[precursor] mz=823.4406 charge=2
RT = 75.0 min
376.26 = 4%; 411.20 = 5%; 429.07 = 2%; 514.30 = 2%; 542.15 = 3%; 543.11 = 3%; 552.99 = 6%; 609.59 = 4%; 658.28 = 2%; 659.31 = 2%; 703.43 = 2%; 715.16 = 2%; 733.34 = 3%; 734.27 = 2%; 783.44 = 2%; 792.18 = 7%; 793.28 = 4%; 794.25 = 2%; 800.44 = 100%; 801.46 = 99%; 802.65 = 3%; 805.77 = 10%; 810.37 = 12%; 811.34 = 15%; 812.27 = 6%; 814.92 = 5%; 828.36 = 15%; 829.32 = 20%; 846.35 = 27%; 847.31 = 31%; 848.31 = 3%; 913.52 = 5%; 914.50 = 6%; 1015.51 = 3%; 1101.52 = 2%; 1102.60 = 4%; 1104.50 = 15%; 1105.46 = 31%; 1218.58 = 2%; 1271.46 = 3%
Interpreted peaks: y1 376.26, y4 703.43, y5 800.44, y6 913.52, b6 733.34, b7 846.35, y5-NH3 783.44, b6-H2O 715.16, b7-H2O 828.36, b7-NH3 829.32
Interpretation: TEQWSTLPPETK[+229.1629] (0.70); else another sequence or form (0.30)
Neutral mass: 1644.867 Da

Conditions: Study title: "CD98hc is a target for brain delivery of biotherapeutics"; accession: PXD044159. The sample is from Homo sapiens. Proteins were subjected to digestion with trypsin. MS/MS on Orbitrap Fusion, fragmentation by CID. Low-resolution MS/MS; allow 0.5 m/z on fragment masses.